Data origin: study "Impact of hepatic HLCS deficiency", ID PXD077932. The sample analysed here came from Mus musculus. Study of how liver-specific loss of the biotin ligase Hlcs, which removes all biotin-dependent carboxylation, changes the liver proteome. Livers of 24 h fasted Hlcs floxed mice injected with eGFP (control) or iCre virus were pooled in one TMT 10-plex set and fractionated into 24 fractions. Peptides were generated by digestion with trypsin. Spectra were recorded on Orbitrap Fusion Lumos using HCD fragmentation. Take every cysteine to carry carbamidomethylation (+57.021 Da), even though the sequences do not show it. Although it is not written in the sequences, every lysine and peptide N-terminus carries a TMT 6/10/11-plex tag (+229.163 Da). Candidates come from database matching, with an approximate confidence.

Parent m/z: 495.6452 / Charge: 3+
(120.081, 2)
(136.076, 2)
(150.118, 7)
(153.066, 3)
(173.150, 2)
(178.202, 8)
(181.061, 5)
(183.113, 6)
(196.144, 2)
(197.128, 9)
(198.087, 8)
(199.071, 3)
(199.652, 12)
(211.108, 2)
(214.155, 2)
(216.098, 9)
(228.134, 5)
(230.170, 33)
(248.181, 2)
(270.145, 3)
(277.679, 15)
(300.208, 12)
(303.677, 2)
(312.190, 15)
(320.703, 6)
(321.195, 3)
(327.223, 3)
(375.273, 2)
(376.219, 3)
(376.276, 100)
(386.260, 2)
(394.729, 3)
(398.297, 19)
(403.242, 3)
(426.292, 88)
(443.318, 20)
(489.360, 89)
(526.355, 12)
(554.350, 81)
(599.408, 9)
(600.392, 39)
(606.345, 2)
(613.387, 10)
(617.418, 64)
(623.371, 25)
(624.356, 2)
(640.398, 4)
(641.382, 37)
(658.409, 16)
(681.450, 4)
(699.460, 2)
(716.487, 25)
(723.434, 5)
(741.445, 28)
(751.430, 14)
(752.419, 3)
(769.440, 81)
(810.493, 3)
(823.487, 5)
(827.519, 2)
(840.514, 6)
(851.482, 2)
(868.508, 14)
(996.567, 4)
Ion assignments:
- 376.28: y1
- 489.36: y2
- 426.29: b2
- 554.35: b3
- 769.44: b5
- 617.42: y3
- 600.39: y3-NH3
- 641.38: b4
- 230.17: tag ion
- 741.45: a5
- 623.37: b4-H2O
- 716.49: y4
- 398.30: a2
- 751.43: b5-H2O
- 868.51: b6
- 526.36: a3
- 613.39: a4
- 599.41: y3-H2O
- 216.10: QS internal
- 198.09: QS-H2O internal
- 840.51: a6
- 228.13: VQ internal
- 996.57: b7
- 752.42: b5-NH3
- 327.22: b1
- 851.48: b6-NH3
- 827.52: y5-NH3
- 699.46: y4-NH3
- 624.36: b4-NH3
Best candidate: PVQSQVQLK
Confidence: 99%
Formula: C61[13C]8H119N15[15N]2O18; Monoisotopic mass: 1483.9128 Da; Mass error: +0.6 ppm; Intensity explained: 81%; Organism: Mus musculus